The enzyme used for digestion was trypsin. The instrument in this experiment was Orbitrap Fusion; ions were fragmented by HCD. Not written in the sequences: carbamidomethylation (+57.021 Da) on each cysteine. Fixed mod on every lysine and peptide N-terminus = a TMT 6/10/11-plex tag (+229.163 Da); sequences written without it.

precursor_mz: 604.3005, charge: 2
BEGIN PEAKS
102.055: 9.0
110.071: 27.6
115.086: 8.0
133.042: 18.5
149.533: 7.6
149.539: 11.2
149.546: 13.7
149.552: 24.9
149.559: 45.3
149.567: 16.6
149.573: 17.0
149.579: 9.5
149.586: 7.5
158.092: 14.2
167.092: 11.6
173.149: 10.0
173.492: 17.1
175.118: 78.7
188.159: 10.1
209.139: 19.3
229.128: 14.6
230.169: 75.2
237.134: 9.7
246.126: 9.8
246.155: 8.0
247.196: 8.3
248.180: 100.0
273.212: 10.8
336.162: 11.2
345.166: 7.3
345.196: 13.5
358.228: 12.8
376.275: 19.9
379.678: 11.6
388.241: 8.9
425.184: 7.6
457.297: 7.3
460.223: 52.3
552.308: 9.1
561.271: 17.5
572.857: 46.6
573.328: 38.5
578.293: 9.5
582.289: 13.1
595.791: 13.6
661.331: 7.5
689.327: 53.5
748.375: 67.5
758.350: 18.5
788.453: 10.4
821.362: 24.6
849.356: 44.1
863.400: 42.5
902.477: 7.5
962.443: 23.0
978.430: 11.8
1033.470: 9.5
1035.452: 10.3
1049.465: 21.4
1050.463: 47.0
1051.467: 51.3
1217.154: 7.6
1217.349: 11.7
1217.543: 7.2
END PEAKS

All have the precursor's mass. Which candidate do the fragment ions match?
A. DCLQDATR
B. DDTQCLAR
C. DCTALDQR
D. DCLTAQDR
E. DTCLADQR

Answer: B

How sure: firm
Matched peaks:
| m/z | ion |
|---|---|
| 175.118 | y1 |
| 246.155 | y2 |
| 748.375 | y6 |
| 863.400 | y7 |
| 345.196 | b1 |
| 460.223 | b2 |
| 561.271 | b3 |
| 689.327 | b4 |
| 849.356 | b5 |
| 962.443 | b6 |
| 1033.470 | b7 |
| 158.092 | y1-17 |
| 229.128 | y2-17 |
| 661.331 | a4 |
| 821.362 | a5 |
| 595.791 | parent-17^2 |
| 133.042 | imm(C(cam)) |
| 230.169 | tag ion |